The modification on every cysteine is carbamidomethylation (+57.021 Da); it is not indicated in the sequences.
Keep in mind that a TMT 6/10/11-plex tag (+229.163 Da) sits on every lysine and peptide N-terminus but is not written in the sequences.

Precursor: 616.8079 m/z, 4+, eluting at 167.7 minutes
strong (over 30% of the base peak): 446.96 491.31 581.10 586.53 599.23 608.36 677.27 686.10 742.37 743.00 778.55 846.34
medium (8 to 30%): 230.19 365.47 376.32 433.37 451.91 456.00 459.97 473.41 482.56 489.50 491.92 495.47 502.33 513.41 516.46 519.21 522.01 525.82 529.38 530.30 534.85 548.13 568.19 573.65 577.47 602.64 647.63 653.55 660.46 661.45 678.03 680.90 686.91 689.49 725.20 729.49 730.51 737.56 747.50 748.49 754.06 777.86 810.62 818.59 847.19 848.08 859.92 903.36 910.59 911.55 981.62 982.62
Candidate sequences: {"VSIMSYALQAEMNHFHSNR": "confident"}
Formula: C104[13C]4H167N30[15N]O31S2 | Calculated monoisotopic mass: 2463.1990 Da | Mass error: +1.4 ppm | Share of listed intensity explained: 29% | Backbone bonds with an ion: 9 of 18 | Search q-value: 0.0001 | Source protein: Sorting nexin-9 (SNX9, Q9Y5X1) | Protein positions: 541-559 | Neutral mass: 2463.202 Da | Residues whose order the peaks leave open: V1-I3, M4-S5, Q9-A10, M12-F15, S17-R19
What each peak is: 376.32 (y3 +SNR), 513.41 (y4 +H), 522.01 (y8^2), 586.53 (y9^2 +E), 686.10 (y11^2 +QA), 742.37 (y12^2 +L), 529.38 (b3 +VSI), 747.50 (b5 +MS), 910.59 (b6 +Y), 981.62 (b7 +A), 647.63 (b10^2 +LQA), 729.49 (b5-H2O), 660.46 (y5 or b4), 777.86 (y13^2 or b12^2), 903.36 (b14^2 or y15^2), 730.51 (b5-H2O iso1), 748.49 (b5 iso1)

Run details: Derived from Homo sapiens. The sample: run type: fraction series; strain: Jurkat; material: cells; health: T-cell acute lymphoblastic leukemia cell line; time: 4 hours; tmt channels: vehicle (DMSO) x3, ALV1 1 µM, ALV2 1 µM; fraction: 19. Protease used: trypsin. Data were collected with CID fragmentation on Orbitrap Fusion Lumos. Fragment tolerance: 0.5 m/z.